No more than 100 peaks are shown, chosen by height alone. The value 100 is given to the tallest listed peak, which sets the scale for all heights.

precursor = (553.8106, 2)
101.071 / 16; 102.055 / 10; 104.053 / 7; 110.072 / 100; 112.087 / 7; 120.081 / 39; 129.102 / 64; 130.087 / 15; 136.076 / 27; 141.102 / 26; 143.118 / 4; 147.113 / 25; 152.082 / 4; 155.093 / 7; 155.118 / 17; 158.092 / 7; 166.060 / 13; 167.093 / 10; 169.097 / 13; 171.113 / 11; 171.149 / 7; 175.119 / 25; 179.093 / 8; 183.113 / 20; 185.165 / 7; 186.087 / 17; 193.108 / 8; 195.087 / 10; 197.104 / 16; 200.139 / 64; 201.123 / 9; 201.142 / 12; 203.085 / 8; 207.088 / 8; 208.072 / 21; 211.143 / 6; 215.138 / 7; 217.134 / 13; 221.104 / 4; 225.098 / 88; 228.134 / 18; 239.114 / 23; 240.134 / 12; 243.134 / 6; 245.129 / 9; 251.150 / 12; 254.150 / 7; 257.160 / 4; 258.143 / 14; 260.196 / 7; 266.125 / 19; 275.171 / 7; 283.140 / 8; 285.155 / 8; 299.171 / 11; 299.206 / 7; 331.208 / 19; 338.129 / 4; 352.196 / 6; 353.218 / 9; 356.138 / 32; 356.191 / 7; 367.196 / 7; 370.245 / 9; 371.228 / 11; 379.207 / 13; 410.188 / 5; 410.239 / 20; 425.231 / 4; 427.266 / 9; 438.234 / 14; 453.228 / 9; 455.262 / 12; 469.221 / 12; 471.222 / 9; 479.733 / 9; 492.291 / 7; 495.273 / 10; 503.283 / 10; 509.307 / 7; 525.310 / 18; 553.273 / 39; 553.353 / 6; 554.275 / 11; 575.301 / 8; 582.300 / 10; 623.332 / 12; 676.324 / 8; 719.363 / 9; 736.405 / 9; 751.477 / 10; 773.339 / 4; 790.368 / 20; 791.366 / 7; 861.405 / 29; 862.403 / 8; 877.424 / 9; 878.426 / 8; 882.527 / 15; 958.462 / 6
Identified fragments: 147.113 = y_1 +K, 260.196 = y_2 +L, 525.310 = y_4 +HQ, 751.477 = y_6 +LI, 882.527 = y_7 +M, 225.098 = b_2 +SH, 356.138 = b_3 +M, 469.221 = b_4 +L, 582.300 = b_5 +I, 719.363 = b_6 +H, 129.102 = y_1-18, 130.087 = y_1-17, 370.245 = y_3-18, 371.228 = y_3-17, 207.088 = b_2-18, 338.129 = b_3-18, 197.104 = a_2, 379.207 = internal IHQ, 492.291 = internal LIHQ, 495.273 = internal HMLI, 101.071 = imm. Q, 104.053 = imm. M, 110.072 = imm. H
Peptide call: SHMLIHQLK
Match confidence: 99%
Theoretical neutral mass: 1105.6066 Da | Intensity explained: 35% | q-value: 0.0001 | Species: Neurospora crassa | Stretches of unproven order: S1-H2

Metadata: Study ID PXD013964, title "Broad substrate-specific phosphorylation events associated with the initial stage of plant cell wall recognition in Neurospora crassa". Taxonomy: Neurospora crassa. Sample details: strain: FGSC 2489; genotype: wild type; medium: Vogel's salts, pre-grown on 2% sucrose; treatment: glucomannodextrins; dose: 2 mM; time: 2 minute. Digestion protease: trypsin. Which instrument? Q Exactive.